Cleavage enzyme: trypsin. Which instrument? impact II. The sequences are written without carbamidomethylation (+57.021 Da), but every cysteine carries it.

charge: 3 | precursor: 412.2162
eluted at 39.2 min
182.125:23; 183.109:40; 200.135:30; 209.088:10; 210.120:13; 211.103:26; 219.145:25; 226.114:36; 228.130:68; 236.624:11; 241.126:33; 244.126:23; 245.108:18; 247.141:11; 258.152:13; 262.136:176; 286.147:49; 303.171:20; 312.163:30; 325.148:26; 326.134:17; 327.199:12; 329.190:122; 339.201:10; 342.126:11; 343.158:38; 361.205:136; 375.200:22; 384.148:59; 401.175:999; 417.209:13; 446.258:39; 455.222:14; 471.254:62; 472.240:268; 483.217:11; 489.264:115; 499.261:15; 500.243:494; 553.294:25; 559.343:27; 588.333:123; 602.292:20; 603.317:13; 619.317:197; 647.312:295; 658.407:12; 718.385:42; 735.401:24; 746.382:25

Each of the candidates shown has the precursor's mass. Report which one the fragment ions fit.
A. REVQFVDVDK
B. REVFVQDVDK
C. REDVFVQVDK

Chosen: C (REDVFVQVDK). The b and y ions that match come to 3 for A, 3 for B and 10 for C.

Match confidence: 0.99
Assignments: 236.624 is y4-NH3++; 244.126 is y2-H2O; 245.108 is y2-NH3; 247.141 is int(VF); 258.152 is a2; 262.136 is y2; 286.147 is b2; 327.199 is int(VQV); 343.158 is int(QVD); 361.205 is y3; 375.200 is int(FVQ); 384.148 is b3-NH3; 401.175 is b3; 471.254 is y4-H2O; 472.240 is y4-NH3; 483.217 is b4-NH3; 489.264 is y4; 500.243 is b4; 588.333 is y5; 619.317 is a5; 647.312 is b5; 718.385 is y6-NH3; 735.401 is y6; 746.382 is b6